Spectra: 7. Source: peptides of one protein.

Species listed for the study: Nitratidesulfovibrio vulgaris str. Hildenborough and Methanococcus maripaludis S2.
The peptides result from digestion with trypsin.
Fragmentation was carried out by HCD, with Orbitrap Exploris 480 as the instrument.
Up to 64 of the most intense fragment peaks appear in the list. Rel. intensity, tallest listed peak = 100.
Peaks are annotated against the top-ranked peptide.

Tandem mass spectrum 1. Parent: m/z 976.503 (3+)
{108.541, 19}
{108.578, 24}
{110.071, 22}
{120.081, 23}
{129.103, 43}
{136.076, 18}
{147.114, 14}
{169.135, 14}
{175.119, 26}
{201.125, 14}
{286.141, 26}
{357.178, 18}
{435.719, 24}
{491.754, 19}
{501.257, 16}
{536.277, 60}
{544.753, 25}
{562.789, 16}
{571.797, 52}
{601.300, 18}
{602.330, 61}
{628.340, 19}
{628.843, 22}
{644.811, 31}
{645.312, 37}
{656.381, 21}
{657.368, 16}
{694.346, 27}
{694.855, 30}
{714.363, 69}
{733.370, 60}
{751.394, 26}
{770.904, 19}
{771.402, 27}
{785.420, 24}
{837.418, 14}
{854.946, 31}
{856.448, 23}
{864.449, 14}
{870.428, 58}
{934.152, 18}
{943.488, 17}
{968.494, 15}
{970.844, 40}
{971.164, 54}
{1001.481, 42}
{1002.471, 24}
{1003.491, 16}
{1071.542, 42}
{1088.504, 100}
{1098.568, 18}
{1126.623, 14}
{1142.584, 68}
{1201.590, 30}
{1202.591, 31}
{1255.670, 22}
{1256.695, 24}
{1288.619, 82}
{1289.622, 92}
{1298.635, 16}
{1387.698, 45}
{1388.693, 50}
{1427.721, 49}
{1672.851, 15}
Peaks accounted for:
- immonium H, 110.071
- y(1), 175.119
- int. SI, 201.125
- int. LGD, 286.141
- int. ALGD, 357.178
- y(7)++, 435.719
- b(10)-H2O++, 491.754
- b(11)++, 536.277
- y(9)++, 544.753
- b(12)-H2O++, 562.789
- b(12)++, 571.797
- y(10)++, 601.300
- y(5), 602.330
- b(13)++, 628.340
- b(13)++ M+1, 628.843
- y(11)++, 644.811
- y(11)++ M+1, 645.312
- b(6), 656.381
- y(12)++, 694.346
- b(15)++, 714.363
- y(6), 733.370
- b(16)++, 770.904
- b(16)++ M+1, 771.402
- b(7), 785.420
- b(18)-H2O++, 854.946
- b(8), 856.448
- y(7), 870.428
- b(9), 943.488
- y(8), 1001.481
- b(11), 1071.542
- y(9), 1088.504
- b(12), 1142.584
- y(10), 1201.590
- y(10) M+1, 1202.591
- b(13), 1255.670
- y(11), 1288.619
- y(11) M+1, 1289.622
- y(12), 1387.698
- y(12) M+1, 1388.693
- b(15), 1427.721
Rank 1: EGTRLVEASGAALGDIVSISMHMGEQIR
Est. probability: 99%

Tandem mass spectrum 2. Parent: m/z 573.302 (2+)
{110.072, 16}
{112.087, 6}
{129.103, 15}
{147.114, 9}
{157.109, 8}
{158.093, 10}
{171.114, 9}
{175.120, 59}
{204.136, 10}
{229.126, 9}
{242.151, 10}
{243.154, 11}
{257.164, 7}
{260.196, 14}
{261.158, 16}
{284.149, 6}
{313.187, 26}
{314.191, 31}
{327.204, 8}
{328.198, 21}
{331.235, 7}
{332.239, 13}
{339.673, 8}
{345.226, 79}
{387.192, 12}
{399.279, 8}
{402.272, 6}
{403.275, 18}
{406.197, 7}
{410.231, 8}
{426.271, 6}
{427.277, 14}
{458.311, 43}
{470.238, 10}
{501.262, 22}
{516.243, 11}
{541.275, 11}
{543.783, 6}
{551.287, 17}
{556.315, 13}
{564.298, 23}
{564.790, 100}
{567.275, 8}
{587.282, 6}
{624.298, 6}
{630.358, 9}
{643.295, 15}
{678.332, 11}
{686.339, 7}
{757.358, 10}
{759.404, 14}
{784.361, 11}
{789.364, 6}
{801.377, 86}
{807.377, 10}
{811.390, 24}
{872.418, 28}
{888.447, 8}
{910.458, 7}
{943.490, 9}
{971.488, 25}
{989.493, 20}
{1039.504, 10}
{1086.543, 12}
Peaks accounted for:
- immonium R-NH3, 112.087
- y(1)-H2O, 157.109
- y(1)-NH3, 158.093
- int. AV, 171.114
- y(1), 175.120
- y(2)-NH3, 257.164
- y(3)-NH3, 328.198
- y(3), 345.226
- b(4), 516.243
- prec-H2O++, 564.298
- prec-NH3++, 564.790
- b(5), 587.282
- y(6), 630.358
- y(7), 759.404
- b(7), 801.377
- b(8), 872.418
- y(8), 888.447
- a(9), 943.490
- b(9), 971.488
- y(9), 989.493
Rank 1: RTEEAVDAVR
Est. probability: 99%
Apparently also in the isolation window: NWRGEPAVEHAHEGK, 3+, precursor 572.95. Ions: y(1) 147.114, y(2) 204.136, y(4) 470.238, y(5) 541.275, b(5) 643.295, y(6) 678.332, y(7) 807.377, b(7) 811.390, b(8) 910.458, b(9) 1039.504

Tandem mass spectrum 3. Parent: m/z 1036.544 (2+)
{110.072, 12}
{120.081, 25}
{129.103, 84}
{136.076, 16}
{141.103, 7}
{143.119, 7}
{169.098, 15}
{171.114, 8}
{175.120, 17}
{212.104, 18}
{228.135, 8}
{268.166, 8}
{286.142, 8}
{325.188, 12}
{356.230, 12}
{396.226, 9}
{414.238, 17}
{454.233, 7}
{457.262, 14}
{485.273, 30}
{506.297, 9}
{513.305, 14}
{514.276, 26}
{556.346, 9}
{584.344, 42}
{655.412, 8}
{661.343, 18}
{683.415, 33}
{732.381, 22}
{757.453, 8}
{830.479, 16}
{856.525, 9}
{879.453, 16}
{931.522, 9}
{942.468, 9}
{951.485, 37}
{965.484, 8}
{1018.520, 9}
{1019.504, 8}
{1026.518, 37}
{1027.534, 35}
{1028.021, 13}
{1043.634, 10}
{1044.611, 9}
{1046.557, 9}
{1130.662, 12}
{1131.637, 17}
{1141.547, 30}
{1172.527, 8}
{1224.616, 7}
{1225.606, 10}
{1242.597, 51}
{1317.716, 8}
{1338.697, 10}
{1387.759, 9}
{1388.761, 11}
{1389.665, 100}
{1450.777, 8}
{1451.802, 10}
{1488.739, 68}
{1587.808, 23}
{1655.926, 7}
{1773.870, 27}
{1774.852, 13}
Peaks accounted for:
- immonium F, 120.081
- int. PA-CO, 141.103
- a(2), 143.119
- int. PA, 169.098
- b(2), 171.114
- y(1), 175.120
- int. GEV, 286.142
- b(4), 356.230
- int. KGEV, 414.238
- b(5), 485.273
- y(6), 514.276
- a(6), 556.346
- b(6), 584.344
- a(7), 655.412
- y(7), 661.343
- b(7), 683.415
- y(8), 732.381
- b(8), 830.479
- y(9), 879.453
- b(9), 931.522
- y(18)-H2O++, 942.468
- y(18)++, 951.485
- y(10), 1026.518
- prec-H2O++, 1027.534
- prec-NH3++, 1028.021
- b(10), 1046.557
- y(11), 1141.547
- y(12), 1242.597
- y(13), 1389.665
- y(14), 1488.739
- y(15), 1587.808
- y(17), 1773.870
Rank 1: GLKGEVVFTDFFAFGPAGGR
Est. probability: 99%

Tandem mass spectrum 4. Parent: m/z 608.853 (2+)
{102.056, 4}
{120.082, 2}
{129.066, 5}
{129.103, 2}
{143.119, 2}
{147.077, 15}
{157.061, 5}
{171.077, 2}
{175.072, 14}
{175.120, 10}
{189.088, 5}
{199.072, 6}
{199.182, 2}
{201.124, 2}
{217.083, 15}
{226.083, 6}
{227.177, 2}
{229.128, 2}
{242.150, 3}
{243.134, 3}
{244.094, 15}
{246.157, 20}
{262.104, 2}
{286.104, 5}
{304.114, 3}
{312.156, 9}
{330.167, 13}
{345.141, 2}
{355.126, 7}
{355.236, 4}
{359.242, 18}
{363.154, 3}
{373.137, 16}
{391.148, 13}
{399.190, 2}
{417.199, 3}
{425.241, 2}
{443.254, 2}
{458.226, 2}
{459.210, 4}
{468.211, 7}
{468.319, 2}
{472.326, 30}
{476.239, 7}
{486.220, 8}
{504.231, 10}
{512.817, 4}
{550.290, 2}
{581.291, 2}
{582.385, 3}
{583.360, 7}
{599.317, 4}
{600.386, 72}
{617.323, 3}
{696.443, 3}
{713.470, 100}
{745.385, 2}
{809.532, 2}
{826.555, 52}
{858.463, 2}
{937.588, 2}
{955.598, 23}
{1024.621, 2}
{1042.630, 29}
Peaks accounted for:
- immonium E, 102.056
- a(2), 147.077
- b(2)-H2O, 157.061
- b(2), 175.072
- y(1), 175.120
- int. SE-CO, 189.088
- int. SE-H2O, 199.072
- int. LL-CO, 199.182
- int. SE, 217.083
- int. LL, 227.177
- y(2)-NH3, 229.128
- int. LQ, 242.150
- int. EL, 243.134
- b(3)-H2O, 244.094
- y(2), 246.157
- b(3), 262.104
- int. SSE-H2O, 286.104
- int. SSE, 304.114
- int. SEL-H2O, 312.156
- int. SEL, 330.167
- int. LLQ, 355.236
- y(3), 359.242
- a(4), 363.154
- b(4)-H2O, 373.137
- b(4), 391.148
- int. SSEL, 417.199
- int. SELL, 443.254
- int. LLQL, 468.319
- y(4), 472.326
- a(5), 476.239
- b(5)-H2O, 486.220
- b(5), 504.231
- y(9)-H2O++, 512.817
- y(5)-NH3, 583.360
- y(5), 600.386
- b(6), 617.323
- y(6)-NH3, 696.443
- y(6), 713.470
- y(7)-NH3, 809.532
- y(7), 826.555
- b(8), 858.463
- y(8)-H2O, 937.588
- y(8), 955.598
- y(9)-H2O, 1024.621
- y(9), 1042.630
Rank 1: SSSELLQLIAR
Est. probability: 99%

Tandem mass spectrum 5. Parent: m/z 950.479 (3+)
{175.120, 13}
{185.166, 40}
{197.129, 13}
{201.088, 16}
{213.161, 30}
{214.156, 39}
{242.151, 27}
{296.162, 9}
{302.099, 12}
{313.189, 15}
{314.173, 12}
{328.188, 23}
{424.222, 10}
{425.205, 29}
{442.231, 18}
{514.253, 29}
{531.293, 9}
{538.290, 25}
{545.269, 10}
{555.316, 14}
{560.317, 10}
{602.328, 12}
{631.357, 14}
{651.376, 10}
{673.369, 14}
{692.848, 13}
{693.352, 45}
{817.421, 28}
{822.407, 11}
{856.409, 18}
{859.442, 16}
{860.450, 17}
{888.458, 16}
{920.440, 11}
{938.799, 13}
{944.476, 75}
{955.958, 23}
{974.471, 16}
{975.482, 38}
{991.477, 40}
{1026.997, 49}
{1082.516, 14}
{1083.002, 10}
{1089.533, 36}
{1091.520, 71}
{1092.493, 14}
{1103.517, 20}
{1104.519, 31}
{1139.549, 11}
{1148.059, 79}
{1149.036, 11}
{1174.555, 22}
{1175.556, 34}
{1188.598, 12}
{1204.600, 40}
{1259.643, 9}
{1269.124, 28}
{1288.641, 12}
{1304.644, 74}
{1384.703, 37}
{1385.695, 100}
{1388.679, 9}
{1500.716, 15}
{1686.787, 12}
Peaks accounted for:
- y(1), 175.120
- int. AE, 201.088
- a(2), 214.156
- b(2), 242.151
- b(3)-NH3, 296.162
- b(3), 313.189
- int. LAE, 314.173
- b(4)-H2O, 424.222
- b(4)-NH3, 425.205
- b(4), 442.231
- b(5)-NH3, 538.290
- y(11)++, 545.269
- b(5), 555.316
- y(5), 560.317
- y(6), 631.357
- b(6)-NH3, 651.376
- y(8), 817.421
- b(16)-H2O++, 822.407
- y(17)++, 856.409
- y(9), 888.458
- y(18)++, 920.440
- prec-H2O+++, 944.476
- y(19)++, 955.958
- y(10), 975.482
- y(20)++, 991.477
- y(21)++, 1026.997
- y(22)-H2O++, 1082.516
- y(22)-NH3++, 1083.002
- y(11), 1089.533
- y(22)++, 1091.520
- y(23)-NH3++, 1139.549
- y(23)++, 1148.059
- y(12), 1188.598
- y(24)++, 1204.600
- y(13), 1259.643
- y(25)++, 1269.124
- y(26)++, 1304.644
- y(14), 1388.679
Rank 1: QLAELLEAAAQHADEAVNSAGEAGEKAR
Est. probability: 99%

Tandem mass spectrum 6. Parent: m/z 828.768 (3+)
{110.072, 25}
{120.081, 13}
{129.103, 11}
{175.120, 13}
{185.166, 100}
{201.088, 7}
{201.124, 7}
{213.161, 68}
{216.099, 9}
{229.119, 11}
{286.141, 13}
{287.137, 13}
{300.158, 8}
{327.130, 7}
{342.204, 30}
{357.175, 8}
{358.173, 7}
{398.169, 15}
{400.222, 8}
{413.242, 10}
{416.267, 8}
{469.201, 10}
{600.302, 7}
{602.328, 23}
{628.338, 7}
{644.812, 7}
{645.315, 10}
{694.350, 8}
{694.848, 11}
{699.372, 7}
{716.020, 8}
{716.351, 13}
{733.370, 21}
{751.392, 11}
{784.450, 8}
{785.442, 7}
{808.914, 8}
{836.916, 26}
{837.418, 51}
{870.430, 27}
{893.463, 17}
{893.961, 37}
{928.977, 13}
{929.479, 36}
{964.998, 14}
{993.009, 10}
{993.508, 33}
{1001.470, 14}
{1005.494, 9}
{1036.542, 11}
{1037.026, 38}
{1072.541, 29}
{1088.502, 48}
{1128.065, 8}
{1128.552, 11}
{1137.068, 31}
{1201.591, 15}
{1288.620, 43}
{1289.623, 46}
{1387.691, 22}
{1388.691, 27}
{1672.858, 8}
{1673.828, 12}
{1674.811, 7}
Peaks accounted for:
- immonium H, 110.072
- y(1), 175.120
- a(2), 185.166
- int. EA, 201.088
- int. SI, 201.124
- b(2), 213.161
- int. ASG, 216.099
- int. VE, 229.119
- int. LGD, 286.141
- int. ASGA, 287.137
- int. VEA, 300.158
- b(3), 342.204
- b(4), 413.242
- y(3), 416.267
- y(5), 602.328
- b(7), 628.338
- y(11)++, 644.812
- y(11)++ M+1, 645.315
- y(12)++, 694.350
- y(12)++ M+1, 694.848
- b(8), 699.372
- y(6)-NH3, 716.351
- y(6), 733.370
- y(15)++, 836.916
- y(15)++ M+1, 837.418
- y(7), 870.430
- y(16)++, 893.463
- y(17)++, 928.977
- y(19)++, 993.009
- y(8), 1001.470
- y(9), 1088.502
- y(10), 1201.591
- y(11), 1288.620
- y(11) M+1, 1289.623
- y(12), 1387.691
- y(12) M+1, 1388.691
Rank 1: LVEASGAALGDIVSISMHMGEQIR
Est. probability: 99%

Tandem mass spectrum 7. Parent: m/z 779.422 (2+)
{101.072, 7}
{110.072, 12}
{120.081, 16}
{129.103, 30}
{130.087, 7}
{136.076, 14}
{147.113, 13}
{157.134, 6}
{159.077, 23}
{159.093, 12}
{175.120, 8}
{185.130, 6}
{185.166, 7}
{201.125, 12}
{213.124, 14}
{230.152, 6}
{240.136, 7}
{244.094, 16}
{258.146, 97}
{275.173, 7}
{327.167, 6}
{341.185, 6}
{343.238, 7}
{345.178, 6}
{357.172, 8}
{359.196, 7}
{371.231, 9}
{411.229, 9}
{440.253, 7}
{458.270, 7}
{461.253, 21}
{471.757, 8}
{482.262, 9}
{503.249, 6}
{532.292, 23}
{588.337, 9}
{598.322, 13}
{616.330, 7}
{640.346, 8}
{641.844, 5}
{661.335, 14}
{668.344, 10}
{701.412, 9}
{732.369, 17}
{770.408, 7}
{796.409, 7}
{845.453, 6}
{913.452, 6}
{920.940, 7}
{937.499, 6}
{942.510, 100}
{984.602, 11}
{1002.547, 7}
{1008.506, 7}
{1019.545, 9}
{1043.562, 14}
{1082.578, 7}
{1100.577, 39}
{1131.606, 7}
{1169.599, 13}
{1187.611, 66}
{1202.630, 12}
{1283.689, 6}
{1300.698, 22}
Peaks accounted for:
- immonium Q, 101.072
- y(1)-H2O, 129.103
- y(1)-NH3, 130.087
- y(1), 147.113
- int. LA-CO, 157.134
- b(2), 159.077
- immonium W, 159.093
- int. LA, 185.130
- int. LS, 201.125
- a(3), 230.152
- b(3)-H2O, 240.136
- b(3), 258.146
- y(2), 275.173
- a(4), 343.238
- int. LSGT, 359.196
- b(4), 371.231
- int. PLAE, 411.229
- b(5)-H2O, 440.253
- y(3), 461.253
- y(8)++, 471.757
- int. PLAEA, 482.262
- y(4), 532.292
- a(7), 588.337
- b(7)-H2O, 598.322
- b(7), 616.330
- y(12)-H2O++, 641.844
- y(5), 661.335
- int. PLAEAW, 668.344
- y(6), 732.369
- y(7), 845.453
- y(8), 942.510
- y(9), 1043.562
- y(10)-H2O, 1082.578
- y(10), 1100.577
- y(11)-H2O, 1169.599
- y(11), 1187.611
- y(12), 1300.698
Rank 1: TGVLSGTPLAEAWQK
Est. probability: 99%

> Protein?
Methyl-accepting chemotaxis protein (DVU_1884, Q72AV6, Nitratidesulfovibrio vulgaris).

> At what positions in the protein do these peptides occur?
TGVLSGTPLAEAWQK (149-163), GLKGEVVFTDFFAFGPAGGR (164-183), QLAELLEAAAQHADEAVNSAGEAGEKAR (566-593), RTEEAVDAVR (703-712), EGTRLVEASGAALGDIVSISMHMGEQIR (713-740), LVEASGAALGDIVSISMHMGEQIR (717-740), SSSELLQLIAR (787-797).

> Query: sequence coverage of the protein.
112 out of 800 residues (14%).